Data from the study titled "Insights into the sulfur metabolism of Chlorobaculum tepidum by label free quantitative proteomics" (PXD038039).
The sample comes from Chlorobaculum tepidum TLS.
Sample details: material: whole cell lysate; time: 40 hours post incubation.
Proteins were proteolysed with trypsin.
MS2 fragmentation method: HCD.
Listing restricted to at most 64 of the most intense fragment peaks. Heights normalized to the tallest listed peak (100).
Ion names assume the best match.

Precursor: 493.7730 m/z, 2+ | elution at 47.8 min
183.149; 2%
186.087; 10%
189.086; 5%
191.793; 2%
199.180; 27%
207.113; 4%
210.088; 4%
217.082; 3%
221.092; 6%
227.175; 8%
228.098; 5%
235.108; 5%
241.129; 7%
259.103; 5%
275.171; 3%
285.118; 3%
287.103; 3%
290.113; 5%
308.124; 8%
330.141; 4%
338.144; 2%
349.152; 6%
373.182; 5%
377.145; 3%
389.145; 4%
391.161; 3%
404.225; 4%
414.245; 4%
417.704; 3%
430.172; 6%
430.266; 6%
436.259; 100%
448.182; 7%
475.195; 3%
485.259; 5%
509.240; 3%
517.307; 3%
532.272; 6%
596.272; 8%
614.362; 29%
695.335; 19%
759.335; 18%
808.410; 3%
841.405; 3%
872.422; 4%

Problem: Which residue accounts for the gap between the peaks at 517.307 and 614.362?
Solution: The gap equals 97.055 and corresponds to proline (P), which has a residue mass of 97.053.

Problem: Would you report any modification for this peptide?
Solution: No, none to report.

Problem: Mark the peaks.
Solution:
m/z 189.09: a2
m/z 217.08: b2
m/z 373.18: b3
m/z 404.23: y4
m/z 436.26: y8(2+)
m/z 485.26: precursor-NH3(2+)
m/z 517.31: y5
m/z 614.36: y6

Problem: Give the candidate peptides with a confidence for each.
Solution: DTRPIAGTR, 99%